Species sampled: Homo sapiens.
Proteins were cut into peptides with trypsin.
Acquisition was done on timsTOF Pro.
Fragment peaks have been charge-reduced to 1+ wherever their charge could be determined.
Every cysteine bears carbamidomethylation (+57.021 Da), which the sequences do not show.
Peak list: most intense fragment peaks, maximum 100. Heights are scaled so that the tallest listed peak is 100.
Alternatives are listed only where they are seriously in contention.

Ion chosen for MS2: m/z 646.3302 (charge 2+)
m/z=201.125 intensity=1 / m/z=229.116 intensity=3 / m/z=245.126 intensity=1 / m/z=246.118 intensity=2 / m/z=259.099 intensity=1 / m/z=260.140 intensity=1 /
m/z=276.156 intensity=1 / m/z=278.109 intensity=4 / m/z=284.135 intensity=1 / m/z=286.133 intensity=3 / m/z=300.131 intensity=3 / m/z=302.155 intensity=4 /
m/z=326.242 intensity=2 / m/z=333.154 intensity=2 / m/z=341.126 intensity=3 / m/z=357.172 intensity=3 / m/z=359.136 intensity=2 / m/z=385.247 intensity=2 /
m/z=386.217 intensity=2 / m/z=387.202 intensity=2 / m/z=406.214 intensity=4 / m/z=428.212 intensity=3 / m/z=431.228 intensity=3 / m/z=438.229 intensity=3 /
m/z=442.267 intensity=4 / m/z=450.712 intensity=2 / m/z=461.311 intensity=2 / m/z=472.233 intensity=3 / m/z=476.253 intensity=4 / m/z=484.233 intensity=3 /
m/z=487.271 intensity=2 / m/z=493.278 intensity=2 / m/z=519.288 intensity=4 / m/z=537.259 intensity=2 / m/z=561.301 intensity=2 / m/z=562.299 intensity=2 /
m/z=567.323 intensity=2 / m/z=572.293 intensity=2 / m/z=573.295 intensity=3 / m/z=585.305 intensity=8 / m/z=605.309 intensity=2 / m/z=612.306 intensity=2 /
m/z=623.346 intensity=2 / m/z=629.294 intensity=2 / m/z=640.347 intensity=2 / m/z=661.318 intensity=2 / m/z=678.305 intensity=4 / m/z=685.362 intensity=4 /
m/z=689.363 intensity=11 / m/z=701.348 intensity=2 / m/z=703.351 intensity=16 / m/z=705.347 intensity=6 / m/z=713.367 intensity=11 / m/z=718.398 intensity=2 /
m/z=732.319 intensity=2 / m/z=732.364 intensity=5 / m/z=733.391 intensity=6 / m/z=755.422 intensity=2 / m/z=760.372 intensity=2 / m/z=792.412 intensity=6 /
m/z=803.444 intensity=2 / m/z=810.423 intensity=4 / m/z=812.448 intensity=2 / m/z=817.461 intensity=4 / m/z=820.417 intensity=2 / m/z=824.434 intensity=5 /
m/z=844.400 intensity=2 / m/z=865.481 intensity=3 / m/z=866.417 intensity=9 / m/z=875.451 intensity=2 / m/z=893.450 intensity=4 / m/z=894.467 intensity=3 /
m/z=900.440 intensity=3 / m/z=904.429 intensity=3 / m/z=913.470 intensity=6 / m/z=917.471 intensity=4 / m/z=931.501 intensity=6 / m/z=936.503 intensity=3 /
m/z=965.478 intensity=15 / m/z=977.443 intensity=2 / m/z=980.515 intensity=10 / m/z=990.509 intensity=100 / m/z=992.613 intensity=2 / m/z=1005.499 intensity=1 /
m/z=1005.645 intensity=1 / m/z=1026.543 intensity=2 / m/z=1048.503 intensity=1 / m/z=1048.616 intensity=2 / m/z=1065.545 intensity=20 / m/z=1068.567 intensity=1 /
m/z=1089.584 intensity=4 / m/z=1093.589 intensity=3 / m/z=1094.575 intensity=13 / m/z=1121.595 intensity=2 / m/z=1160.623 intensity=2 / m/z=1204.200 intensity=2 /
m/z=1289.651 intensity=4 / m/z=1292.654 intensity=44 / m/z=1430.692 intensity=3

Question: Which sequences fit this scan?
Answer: MAVPTCLLQMK (confident)

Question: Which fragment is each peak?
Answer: y3 406.21, y6 792.41, y7 893.45, y8 990.51, y9 1089.58, y10 1160.62, b3 302.16, y7-H2O 875.45, y7-H2O 2+ 438.23, y10-NH3 2+ 572.29, int(PTCLL) 585.31, int(PTCLLQ) 713.37

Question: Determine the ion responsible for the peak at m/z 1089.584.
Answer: That peak, m/z 1089.584, is y9: the last 9 residues (VPTCLLQMK), charge 1+.

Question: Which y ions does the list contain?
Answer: y3, y6, y7, y8, y9 and y10.